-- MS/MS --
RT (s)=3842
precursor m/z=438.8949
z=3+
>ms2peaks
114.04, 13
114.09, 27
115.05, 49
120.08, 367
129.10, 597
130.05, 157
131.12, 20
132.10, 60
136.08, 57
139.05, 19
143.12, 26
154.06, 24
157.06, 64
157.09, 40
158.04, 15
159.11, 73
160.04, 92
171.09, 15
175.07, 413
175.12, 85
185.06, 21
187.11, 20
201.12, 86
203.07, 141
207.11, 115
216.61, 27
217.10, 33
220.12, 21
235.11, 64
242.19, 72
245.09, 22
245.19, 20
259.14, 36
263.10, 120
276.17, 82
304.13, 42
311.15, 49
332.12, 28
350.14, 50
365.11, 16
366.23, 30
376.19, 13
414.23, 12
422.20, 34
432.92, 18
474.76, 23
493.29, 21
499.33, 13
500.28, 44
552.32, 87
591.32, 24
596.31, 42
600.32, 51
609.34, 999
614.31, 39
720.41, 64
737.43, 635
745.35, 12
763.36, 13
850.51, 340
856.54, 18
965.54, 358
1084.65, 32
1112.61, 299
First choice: DSFDLKGIYTR, 99%
Mods: none
Elemental formula: C59H91N15O19
Theoretical neutral mass: 1313.6616 Da
Precursor mass error: +1.0 ppm
Explained intensity: 72%
Bond coverage: 10 of 10
Source protein: Carbohydrate sulfotransferase 9 (CHST9, Q7L1S5)
Measured neutral mass: 1313.663 Da
Residues whose order the peaks leave open: none
Peak identities: 609.34 y5, 737.43 y6, 175.07 a2, 120.08 imm F, 965.54 y8, 850.51 y7, 1112.61 y9, 203.07 b2, 263.10 internal FD, 207.11 internal SF-28, 552.32 y4, 175.12 y1, 276.17 y2, 242.19 internal LK, 235.11 internal SF, 720.41 y6-17, 136.08 imm Y, 600.32 y10^2, 350.14 b3, 259.14 y2-17, 422.20 y3-17, 217.10 internal SF-18, 332.12 b3-18, 591.32 y5-18, 474.76 y8-17^2, 185.06 b2-18, 220.12 y3^2, 763.36 b7, 376.19 internal FDL, 414.23 internal DLKG, 745.35 b7-18

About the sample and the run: Origin (species): Homo sapiens. Proteolytic digestion was not part of the sample preparation. Run on orbitrap.